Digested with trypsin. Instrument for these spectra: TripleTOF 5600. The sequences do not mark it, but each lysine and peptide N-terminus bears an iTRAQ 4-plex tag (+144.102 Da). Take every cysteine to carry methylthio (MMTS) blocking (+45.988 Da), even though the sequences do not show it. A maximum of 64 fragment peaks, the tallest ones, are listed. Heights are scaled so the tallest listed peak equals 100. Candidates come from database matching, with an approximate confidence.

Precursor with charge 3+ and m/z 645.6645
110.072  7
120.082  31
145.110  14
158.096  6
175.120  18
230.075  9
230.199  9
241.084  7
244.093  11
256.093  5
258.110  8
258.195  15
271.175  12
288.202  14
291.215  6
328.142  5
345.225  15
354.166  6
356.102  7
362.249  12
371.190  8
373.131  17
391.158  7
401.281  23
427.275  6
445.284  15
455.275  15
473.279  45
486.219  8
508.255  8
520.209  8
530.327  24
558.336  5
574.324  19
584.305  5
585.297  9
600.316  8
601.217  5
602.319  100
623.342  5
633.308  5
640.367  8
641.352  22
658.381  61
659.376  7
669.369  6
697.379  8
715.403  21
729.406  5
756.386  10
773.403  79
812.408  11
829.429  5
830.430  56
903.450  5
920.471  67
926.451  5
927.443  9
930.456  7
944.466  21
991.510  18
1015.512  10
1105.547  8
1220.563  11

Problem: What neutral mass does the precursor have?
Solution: Computed: 1933.972 Da. Method: (m/z − 1.00728) × 3.

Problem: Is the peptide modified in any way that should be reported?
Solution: No modifications to list.

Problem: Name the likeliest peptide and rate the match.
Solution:
1. LSQELDNAFDQELIR, 0.99

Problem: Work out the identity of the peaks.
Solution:
175.120,y1
288.202,y2
401.281,y3
530.327,y4
658.381,y5
773.403,y6
920.471,y7
991.510,y8
1105.547,y9
1220.563,y10
258.195,b1
345.225,b2
473.279,b3
602.319,b4
715.403,b5
830.430,b6
944.466,b7
1015.512,b8
271.175,y2-17
640.367,y5-18
641.352,y5-17
756.386,y6-17
903.450,y7-17
455.275,b3-18
584.305,b4-18
585.297,b4-17
812.408,b6-18
926.451,b7-18
927.443,b7-17
230.199,a1
445.284,a3
574.324,a4
230.075,int DN
371.190,int QEL
373.131,int DQE
391.158,int FDQ
120.082,immonium F

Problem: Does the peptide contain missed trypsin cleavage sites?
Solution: None were missed.